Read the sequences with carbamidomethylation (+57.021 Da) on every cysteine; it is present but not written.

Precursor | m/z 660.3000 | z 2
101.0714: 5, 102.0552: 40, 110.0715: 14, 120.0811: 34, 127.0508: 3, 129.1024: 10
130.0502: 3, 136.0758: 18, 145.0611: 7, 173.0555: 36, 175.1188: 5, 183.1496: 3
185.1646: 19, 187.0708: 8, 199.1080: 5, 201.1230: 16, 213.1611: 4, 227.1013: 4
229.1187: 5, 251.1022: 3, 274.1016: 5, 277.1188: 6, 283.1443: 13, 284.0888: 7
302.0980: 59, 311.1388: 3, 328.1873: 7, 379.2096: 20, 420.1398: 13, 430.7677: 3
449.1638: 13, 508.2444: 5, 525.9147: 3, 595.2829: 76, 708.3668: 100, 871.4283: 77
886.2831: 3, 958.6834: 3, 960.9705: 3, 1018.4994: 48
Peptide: DGEFYLSEFGR
P(correct): 99%
Alternative assignments: none
PTMs: none | Elemental formula: C60H82N14O20 | Theoretical neutral mass: 1318.5830 Da | Intensity explained: 84% | Bond coverage: 7 of 10 | Precursor neutral mass: 1318.585 Da | Order taken from the database: D1-G2, S7-E8, F9-G10
Marked peaks: Imm-E 102.0552, Imm-F 120.0811, Imm-Y 136.0758, a2 145.0611, b2 173.0555, y1 175.1188, internal GE 187.0708, internal LS 201.1230, a3 274.1016, internal EF 277.1188, internal FY-CO 283.1443, b3-H2O 284.0888, b3 302.0980, internal FY 311.1388, y3 379.2096, b4 449.1638, y5 595.2829, y6 708.3668, y7 871.4283, y8 1018.4994

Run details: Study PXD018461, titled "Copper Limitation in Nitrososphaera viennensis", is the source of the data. This one is from Nitrososphaera viennensis EN76. Conditions of this sample: strain: EN76; material: cells; treatment: copper limitation (TETA chelator); time: 13 days; extract: TRIzol protein extract. Digested with trypsin. The mass spectrometer was Q Exactive Plus. The software merged each recognised isotope cluster into one peak at charge 1.